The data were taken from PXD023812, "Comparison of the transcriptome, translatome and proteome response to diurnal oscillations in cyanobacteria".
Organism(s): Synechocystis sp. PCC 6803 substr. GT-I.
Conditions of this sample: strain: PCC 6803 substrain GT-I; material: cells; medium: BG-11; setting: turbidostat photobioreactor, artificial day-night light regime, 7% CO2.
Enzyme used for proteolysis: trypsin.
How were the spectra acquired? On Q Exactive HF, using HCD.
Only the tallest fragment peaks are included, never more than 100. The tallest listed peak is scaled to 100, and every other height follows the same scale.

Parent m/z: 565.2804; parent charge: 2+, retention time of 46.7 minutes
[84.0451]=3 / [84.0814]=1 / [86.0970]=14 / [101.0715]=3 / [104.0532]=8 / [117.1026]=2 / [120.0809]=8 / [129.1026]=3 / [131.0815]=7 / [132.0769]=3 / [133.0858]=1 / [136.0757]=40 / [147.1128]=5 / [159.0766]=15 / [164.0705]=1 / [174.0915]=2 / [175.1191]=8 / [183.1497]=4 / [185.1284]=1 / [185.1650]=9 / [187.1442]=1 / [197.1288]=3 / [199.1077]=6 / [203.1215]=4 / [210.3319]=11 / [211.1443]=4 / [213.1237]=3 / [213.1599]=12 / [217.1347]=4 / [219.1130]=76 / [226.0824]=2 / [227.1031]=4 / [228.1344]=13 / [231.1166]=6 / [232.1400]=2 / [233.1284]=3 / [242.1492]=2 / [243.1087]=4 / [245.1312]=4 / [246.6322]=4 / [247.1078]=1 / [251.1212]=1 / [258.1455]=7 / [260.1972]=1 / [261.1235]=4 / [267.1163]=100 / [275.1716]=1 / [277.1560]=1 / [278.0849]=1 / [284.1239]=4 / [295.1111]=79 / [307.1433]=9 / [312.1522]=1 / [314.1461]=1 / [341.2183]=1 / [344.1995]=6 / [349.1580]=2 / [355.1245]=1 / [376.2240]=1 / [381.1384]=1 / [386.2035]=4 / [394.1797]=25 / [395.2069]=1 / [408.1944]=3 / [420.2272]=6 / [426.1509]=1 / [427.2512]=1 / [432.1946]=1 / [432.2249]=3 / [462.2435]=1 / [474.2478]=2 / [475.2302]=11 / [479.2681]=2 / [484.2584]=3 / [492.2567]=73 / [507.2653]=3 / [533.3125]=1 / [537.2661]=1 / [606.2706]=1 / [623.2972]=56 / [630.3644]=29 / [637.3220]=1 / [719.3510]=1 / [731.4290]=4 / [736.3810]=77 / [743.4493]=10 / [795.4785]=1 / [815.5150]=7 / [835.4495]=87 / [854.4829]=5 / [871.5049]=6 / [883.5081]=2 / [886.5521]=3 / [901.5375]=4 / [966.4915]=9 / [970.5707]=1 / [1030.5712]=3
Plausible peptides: {"YMVLMPYGR": "99%"}
Modifications: none
Theoretical neutral mass: 1128.5460 Da
Error: +0.2 ppm
Intensity explained: 67%
Bond coverage: 8 of 8
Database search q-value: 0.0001
Protein match: Ribonuclease E (rne, P72656)
Position in protein: 118-126
Taxon: Synechocystis sp.
Measured neutral mass: 1128.546 Da
Residues the ladder does not order: none
What each peak is: a2 = 267.12 | y7 = 835.45 | b2 = 295.11 | y6 = 736.38 | y4 = 492.26 | y5 = 623.30 | Y immonium = 136.08 | b3 = 394.18 | L/I immonium = 86.10 | int VL = 213.16 | y4-NH3 = 475.23 | int VL-CO = 185.17 | y8 = 966.49 | y1 = 175.12 | M immonium = 104.05 | int MVL = 344.20 | int MV = 231.12 | int MV-CO = 203.12 | int PY = 261.12 | int LM-CO = 217.13 | y4++ = 246.63 | int LM = 245.13 | int PY-CO = 233.13 | b4 = 507.27 | y2 = 232.14 | a4 = 479.27 | y4-H2O = 474.25 | y5-NH3 = 606.27 | y6-NH3 = 719.35 | y5++ = 312.15 | y3 = 395.21